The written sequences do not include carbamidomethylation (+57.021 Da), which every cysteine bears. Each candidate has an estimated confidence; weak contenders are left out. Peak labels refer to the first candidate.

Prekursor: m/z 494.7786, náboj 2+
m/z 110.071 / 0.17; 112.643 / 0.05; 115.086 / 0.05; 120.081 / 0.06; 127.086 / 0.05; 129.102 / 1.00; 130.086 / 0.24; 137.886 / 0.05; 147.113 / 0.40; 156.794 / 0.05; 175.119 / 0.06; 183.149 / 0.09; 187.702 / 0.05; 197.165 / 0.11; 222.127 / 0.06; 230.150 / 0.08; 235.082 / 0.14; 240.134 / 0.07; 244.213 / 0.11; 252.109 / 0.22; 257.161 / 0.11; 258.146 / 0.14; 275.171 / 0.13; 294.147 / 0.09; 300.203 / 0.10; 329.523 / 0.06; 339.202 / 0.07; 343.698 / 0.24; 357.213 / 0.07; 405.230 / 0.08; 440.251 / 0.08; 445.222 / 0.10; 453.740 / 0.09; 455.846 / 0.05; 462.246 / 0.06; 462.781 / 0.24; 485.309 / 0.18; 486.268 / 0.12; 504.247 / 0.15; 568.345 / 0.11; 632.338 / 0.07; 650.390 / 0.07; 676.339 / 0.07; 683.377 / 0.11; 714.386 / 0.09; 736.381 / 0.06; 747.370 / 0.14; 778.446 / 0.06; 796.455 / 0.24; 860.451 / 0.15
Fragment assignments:
- y1-H2O, 129.102
- y1-NH3, 130.086
- y1, 147.113
- y2-H2O, 257.161
- y2-NH3, 258.146
- y2, 275.171
- b3-H2O, 339.202
- b3, 357.213
- b4-CH4SO, 440.251
- parent-CH4SO++, 462.781
- y4, 485.309
- parent-NH3++, 486.268
- b4, 504.247
- y5-CH4SO, 568.345
- y5, 632.338
- b6-CH4SO, 650.390
- y6-CH4SO, 683.377
- b6, 714.386
- y6, 747.370
- b7-CH4SO, 778.446
- y7-CH4SO, 796.455
- y7, 860.451
Interpretation: KLDM(+15.99)PIQK - 0.99
Modifications: oxidation on M4
Theoretical neutral mass: 987.5423 Da
Precursor mass error: +0.3 ppm
Share of listed intensity explained: 62%
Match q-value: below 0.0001
Protein: Transmembrane protein (EHI_153160, C4LSA8)
Organism: Entamoeba histolytica
Order not shown by the fragments: P5-I6

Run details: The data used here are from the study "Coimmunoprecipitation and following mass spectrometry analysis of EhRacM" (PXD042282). Sample source (organism): Entamoeba histolytica HM-1:IMSS. The sample: strain: HM-1:IMSS; material: trophozoites; genotype: HA-EhRacM overexpression; treatment: DSP crosslinking; medium: BIS medium; extract: anti-HA co-immunoprecipitation eluate. Proteins were cut into peptides with trypsin. Instrument: Orbitrap Fusion Lumos.